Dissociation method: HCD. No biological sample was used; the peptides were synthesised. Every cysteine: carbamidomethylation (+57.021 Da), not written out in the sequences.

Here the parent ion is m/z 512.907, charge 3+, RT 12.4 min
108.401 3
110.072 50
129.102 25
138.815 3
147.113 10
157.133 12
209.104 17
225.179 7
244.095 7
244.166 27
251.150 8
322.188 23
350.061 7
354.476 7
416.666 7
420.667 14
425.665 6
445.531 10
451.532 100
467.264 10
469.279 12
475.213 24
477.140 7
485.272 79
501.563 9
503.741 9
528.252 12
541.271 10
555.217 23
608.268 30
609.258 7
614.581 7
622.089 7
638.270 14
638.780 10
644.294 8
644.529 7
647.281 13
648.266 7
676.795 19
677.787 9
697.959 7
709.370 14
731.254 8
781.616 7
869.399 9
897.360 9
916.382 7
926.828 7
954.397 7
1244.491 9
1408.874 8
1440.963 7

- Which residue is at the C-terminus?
  Lysine, i.e. K.

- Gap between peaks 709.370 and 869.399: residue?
  Between the peaks lies a gap of 160.029, matching cysteine (C) with carbamidomethylation, for which the residue mass is 160.031.

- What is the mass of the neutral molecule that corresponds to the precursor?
  1535.699 Da, found by subtracting 1.00728 from the m/z and multiplying the difference by 3.

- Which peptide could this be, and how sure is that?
  LAHCSVCSHPGSPK (prob. 99%)

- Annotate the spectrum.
  110.072 -> imm(H) | 129.102 -> y1-H2O | 147.113 -> y1 | 157.133 -> a2 | 209.104 -> int AH | 244.166 -> y2 | 322.188 -> b3 | 451.532 -> y12 3+ | 467.264 -> y5-H2O | 475.213 -> y13 3+ | 485.272 -> y5 | 528.252 -> y10 2+ | 608.268 -> y11 2+ | 638.270 -> b12-H2O 2+ | 647.281 -> b12 2+ | 676.795 -> y12 2+ | 709.370 -> y7 | 869.399 -> y8 | 897.360 -> b8-H2O